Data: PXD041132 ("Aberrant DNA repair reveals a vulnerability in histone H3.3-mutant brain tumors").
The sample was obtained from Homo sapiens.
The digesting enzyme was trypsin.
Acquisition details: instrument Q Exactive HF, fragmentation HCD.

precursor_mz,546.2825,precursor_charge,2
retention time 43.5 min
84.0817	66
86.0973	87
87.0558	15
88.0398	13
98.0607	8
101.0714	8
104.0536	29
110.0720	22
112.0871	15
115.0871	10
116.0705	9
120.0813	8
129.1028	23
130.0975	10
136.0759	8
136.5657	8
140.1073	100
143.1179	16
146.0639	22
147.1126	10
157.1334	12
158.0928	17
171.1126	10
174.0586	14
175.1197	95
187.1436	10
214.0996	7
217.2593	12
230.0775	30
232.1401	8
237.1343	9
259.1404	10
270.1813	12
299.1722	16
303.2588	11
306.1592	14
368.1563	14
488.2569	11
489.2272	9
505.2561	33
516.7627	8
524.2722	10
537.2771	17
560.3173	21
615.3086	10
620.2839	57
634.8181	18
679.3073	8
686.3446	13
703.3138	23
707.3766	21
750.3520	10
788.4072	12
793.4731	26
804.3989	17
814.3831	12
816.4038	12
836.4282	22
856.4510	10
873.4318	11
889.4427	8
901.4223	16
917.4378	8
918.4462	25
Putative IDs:
#1 [+42.0106]-GREFGNLTR | 0.99
PTMs: acetylation on the N-terminus | Precursor error: -1.4 ppm | Share of listed intensity explained: 33% | Observed mass: 1090.550 Da
Fragment matches:
84.0817	66 ?
86.0973	87 immonium L/I
87.0558	15 immonium N
88.0398	13 ?
98.0607	8 ?
101.0714	8 ?
104.0536	29 ?
110.0720	22 ?
112.0871	15 immonium R-17
115.0871	10 ?
116.0705	9 ?
120.0813	8 immonium F
129.1028	23 ?
130.0975	10 ?
136.0759	8 ?
136.5657	8 ?
140.1073	100 ?
143.1179	16 ?
146.0639	22 ?
147.1126	10 ?
157.1334	12 ?
158.0928	17 y1-17
171.1126	10 ?
174.0586	14 ?
175.1197	95 y1
187.1436	10 ?
214.0996	7 ?
217.2593	12 ?
230.0775	30 ?
232.1401	8 ?
237.1343	9 ?
259.1404	10 y2-17
270.1813	12 ?
299.1722	16 ?
303.2588	11 ?
306.1592	14 ?
368.1563	14 b3-17
488.2569	11 y8-17^2
489.2272	9 ?
505.2561	33 ?
516.7627	8 ?
524.2722	10 ?
537.2771	17 prec-18^2
560.3173	21 y5
615.3086	10 ?
620.2839	57 ?
634.8181	18 ?
679.3073	8 ?
686.3446	13 ?
703.3138	23 b6
707.3766	21 y6
750.3520	10 ?
788.4072	12 a7
793.4731	26 ?
804.3989	17 ?
814.3831	12 ?
816.4038	12 b7
836.4282	22 y7
856.4510	10 ?
873.4318	11 ?
889.4427	8 ?
901.4223	16 ?
917.4378	8 b8
918.4462	25 ?